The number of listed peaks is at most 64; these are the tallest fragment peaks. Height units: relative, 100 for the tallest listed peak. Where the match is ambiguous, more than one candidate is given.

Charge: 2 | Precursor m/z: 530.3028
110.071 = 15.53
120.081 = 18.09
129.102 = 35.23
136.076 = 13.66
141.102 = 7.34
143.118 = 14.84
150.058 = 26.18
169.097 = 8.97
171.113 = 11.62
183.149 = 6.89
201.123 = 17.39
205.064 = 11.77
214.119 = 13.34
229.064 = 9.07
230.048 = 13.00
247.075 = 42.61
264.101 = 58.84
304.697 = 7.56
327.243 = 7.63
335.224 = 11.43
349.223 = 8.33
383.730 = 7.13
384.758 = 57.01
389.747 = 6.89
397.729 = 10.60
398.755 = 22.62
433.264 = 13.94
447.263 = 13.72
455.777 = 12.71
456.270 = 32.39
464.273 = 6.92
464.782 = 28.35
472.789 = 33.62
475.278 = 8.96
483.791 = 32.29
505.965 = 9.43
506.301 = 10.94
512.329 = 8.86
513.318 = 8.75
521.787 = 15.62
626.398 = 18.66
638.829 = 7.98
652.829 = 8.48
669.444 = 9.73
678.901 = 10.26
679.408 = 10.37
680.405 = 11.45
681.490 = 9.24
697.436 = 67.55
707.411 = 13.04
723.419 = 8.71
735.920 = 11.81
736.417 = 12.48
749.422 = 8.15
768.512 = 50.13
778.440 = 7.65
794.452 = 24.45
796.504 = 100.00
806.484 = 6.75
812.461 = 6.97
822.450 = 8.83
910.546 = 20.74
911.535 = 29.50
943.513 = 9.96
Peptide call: DLRKLAVNM - 99%
PTMs: none
Elemental formula: C45H82N14O13S
Calculated monoisotopic mass: 1058.5906 Da
Mass error: +0.4 ppm
Share of listed intensity explained: 51%
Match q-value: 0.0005
Observed mass: 1058.591 Da
Residues whose order the peaks leave open: L2-K4
Fragment assignments:
- y1, 150.058
- y2, 264.101
- y8²⁺, 472.789
- b4, 513.318
- b5, 626.398
- b6, 697.436
- b6²⁺, 349.223
- b7, 796.504
- b7²⁺, 398.755
- b8, 910.546
- b8²⁺, 455.777
- y2-NH3, 247.075
- y8-NH3²⁺, 464.273
- b5-H2O²⁺, 304.697
- b6-NH3, 680.405
- b7-H2O²⁺, 389.747
- b8-NH3²⁺, 447.263
- a2, 201.123
- a6, 669.444
- a7, 768.512
- prec-NH3²⁺, 521.787
- internal-AV-CO, 143.118
- internal-AV, 171.113
- internal-VN, 214.119

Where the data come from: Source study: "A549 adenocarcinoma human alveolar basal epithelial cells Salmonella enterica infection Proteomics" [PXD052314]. Species in the dataset: Escherichia coli and Homo sapiens. Keep in mind that nobody digested this sample with a protease before measuring it. For these measurements the instrument was Orbitrap Exploris 480 and fragmentation was done by HCD.